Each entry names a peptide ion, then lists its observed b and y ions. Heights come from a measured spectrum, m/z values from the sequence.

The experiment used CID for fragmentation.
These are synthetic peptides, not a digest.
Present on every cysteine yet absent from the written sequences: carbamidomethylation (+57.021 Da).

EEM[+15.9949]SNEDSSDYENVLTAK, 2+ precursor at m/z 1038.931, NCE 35
319.198 15 y3
406.128 3 b3
432.282 44 y4
493.160 3 b4
531.350 10 y5
570.283 3 y10^2
607.203 4 b5
645.393 41 y6
671.312 1 y12^2
736.245 14 b6
774.436 38 y7
836.371 4 y15^2
851.272 14 b7
909.889 29 y16^2
937.499 49 y8
938.304 27 b8
974.410 19 y17^2
1025.336 4 b9
1052.526 41 y9
1139.558 59 y10
1140.363 36 b10
1226.590 73 y11
1303.427 8 b11
1341.617 100 y12
1432.469 8 b12
1470.659 36 y13
1546.512 5 b13
1584.702 14 y14
1645.581 19 b14
1671.734 21 y15
1758.665 16 b15
1859.712 5 b16
1930.750 4 b17

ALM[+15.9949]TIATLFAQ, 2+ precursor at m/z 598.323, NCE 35
218.114 1 y2
332.164 2 b3
365.182 14 y3
433.212 8 b4
478.266 12 y4
546.296 79 b5
579.314 87 y5
617.333 100 b6
650.351 58 y6
718.380 11 b7
763.435 2 y7
831.464 22 b8
864.483 2 y8
978.533 17 b9
1049.570 31 b10

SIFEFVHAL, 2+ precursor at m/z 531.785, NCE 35
201.123 27 b2
203.139 2 y2
340.198 19 y3
348.192 8 b3
430.719 1 b7^2
431.727 51 y7^2
439.266 12 y4
466.237 8 b8^2
477.234 9 b4
586.335 16 y5
624.303 6 b5
715.377 16 y6
723.371 11 b6
860.430 3 b7
862.446 100 y7
931.467 4 b8

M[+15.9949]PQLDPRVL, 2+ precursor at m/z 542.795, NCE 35
242.666 1 y4^2
245.095 3 b2
300.179 1 y5^2
356.721 2 y6^2
373.154 3 b3
420.751 3 y7^2
427.713 5 b7^2
469.277 3 y8^2
477.247 10 b8^2
484.324 100 y4
486.238 5 b4
599.351 5 y5
601.265 64 b5
712.435 5 y6
840.494 4 y7

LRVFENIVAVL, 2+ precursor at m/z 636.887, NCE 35
231.170 5 y2
270.192 1 b2
302.207 3 y3
401.276 3 y4
486.287 7 b8^2
514.360 14 y5
516.329 2 b4
521.806 59 b9^2
571.340 100 b10^2
580.345 8 y10^2
628.403 19 y6
645.372 2 b5
759.415 4 b6
872.499 10 b7
971.567 11 b8
1042.604 30 b9
1141.673 2 b10

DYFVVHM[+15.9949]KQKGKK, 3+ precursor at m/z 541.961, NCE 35
279.098 22 b2
332.229 2 y3
358.742 1 y6^2
381.184 5 b6^2
426.166 15 b3
432.260 8 y7^2
454.702 1 b7^2
460.324 2 y4
500.790 21 y8^2
518.750 10 b8^2
525.234 7 b4
550.324 12 y9^2
582.779 2 b9^2
588.383 2 y5
599.858 62 y10^2
624.303 3 b5
646.826 3 b10^2
673.392 100 y11^2
675.337 4 b11^2
716.478 6 y6
739.385 68 b12^2
754.924 3 y12^2
761.362 4 b6
863.513 1 y7

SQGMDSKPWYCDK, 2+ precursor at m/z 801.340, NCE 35
262.140 3 y2
273.119 7 b3
404.160 4 b4
422.170 12 y3
519.187 18 b5
542.250 3 y8^2
585.234 17 y4
599.763 2 y9^2
606.219 6 b6
665.284 4 y10^2
693.794 38 y11^2
728.287 1 b12^2
734.314 16 b7
757.824 5 y12^2
771.313 10 y5
831.367 2 b8
868.366 100 y6
996.461 10 y7
1017.446 7 b9
1083.493 46 y8
1180.509 12 b10
1198.520 16 y9
1329.560 4 y10
1340.540 5 b11
1386.582 16 y11
1455.567 8 b12

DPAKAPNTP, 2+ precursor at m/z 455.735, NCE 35
213.087 9 b2
217.118 9 y2
284.124 15 b3
398.222 61 y8^2
412.219 24 b4
428.214 9 y4
483.256 12 b5
499.251 30 y5
627.346 15 y6
694.352 12 b7
698.383 18 y7
795.400 100 b8

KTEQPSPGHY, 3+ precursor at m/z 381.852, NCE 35
182.081 2 y1
237.111 7 y4^2
244.129 2 b4^2
292.656 2 b5^2
319.140 1 y2
329.153 11 y6^2
336.172 78 b6^2
359.193 1 b3
376.162 100 y3
473.214 89 y4
481.738 4 b9^2
487.251 9 b4
560.246 2 y5
657.299 2 y6
671.336 3 b6

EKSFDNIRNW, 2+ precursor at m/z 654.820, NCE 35
205.097 4 y1
258.145 9 b2
319.140 9 y2
345.177 9 b3
361.161 9 b6^2
475.241 57 y3
492.245 4 b4
495.754 2 b8^2
526.251 6 y8^2
552.775 32 b9^2
588.325 26 y4
590.299 34 y9^2
607.272 43 b5
702.368 96 y5
721.315 4 b6
817.395 40 y6
834.399 6 b7
964.464 34 y7
990.500 6 b8
1051.496 100 y8
1104.543 4 b9

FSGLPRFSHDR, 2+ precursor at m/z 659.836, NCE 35
235.108 2 b2
290.146 3 y2
292.129 6 b3
405.213 2 b4
409.207 2 y6^2
427.205 5 y3
457.733 7 y7^2
514.237 9 y4
515.267 4 b9^2
542.786 5 y9^2
572.780 6 b10^2
586.302 7 y10^2
805.436 2 b7
892.468 4 b8
914.459 2 y7
1029.526 7 b9
1144.553 100 b10
1171.597 2 y10

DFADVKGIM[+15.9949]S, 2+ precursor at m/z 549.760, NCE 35
253.085 28 y2
263.103 48 b2
276.147 4 y5^2
334.140 26 b3
366.169 2 y3
367.179 1 b7^2
383.194 3 y7^2
418.713 7 y8^2
423.191 15 y4
423.721 5 b8^2
449.167 36 b4
492.247 4 y9^2
497.239 100 b9^2
650.354 33 y6
676.330 7 b6
733.352 2 b7
765.381 57 y7
836.418 96 y8
846.436 58 b8
993.471 6 b9